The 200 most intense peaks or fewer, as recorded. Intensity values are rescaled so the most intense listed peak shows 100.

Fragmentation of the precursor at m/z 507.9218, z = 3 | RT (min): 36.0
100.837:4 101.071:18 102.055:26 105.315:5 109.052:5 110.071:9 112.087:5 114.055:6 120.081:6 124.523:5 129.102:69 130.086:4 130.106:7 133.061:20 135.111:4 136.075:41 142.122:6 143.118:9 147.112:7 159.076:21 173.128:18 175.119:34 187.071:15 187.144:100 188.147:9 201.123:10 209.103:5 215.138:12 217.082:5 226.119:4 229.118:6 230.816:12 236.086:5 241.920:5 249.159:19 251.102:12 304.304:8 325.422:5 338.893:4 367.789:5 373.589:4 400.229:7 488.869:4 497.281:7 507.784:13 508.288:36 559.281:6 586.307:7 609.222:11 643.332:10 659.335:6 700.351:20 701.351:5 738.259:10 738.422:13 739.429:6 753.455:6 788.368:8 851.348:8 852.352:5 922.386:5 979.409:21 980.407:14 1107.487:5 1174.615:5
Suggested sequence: TITVKGAIENC(+57.02)C(+57.02)R
Match confidence: confident
Alternatives: none found
Elemental formula: C61H108N20O21S2
Explained intensity: 32%
Cleavages seen: 7 of 12
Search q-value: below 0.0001
Protein: Insulin-like growth factor 2 mRNA-binding protein 1 (IGF2BP1, Q9NZI8)
Location: 326-338
Order taken from the database: T1-I2, T3-K5, N10-C12
Ions assigned: E immonium 102.055, R-NH3 immonium 112.087, y1 175.119, a2 187.144, a2 M+1 188.147, b2 215.138, y4 609.222, y5 738.259, y6 851.348, y6 M+1 852.352, y7 922.386, y8 979.409, y8 M+1 980.407

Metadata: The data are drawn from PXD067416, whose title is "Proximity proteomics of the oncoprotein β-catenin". The specimen is from Homo sapiens. Recorded for this sample: strain: HEK293T; material: cells, streptavidin pull-down of biotinylated proteins; treatment: biotin; dose: 500 µM biotin; time: 3 h biotin labelling; medium: DMEM with 10% fetal bovine serum. Cleaved with trypsin. Spectra from LTQ Orbitrap Velos, fragmentation method HCD.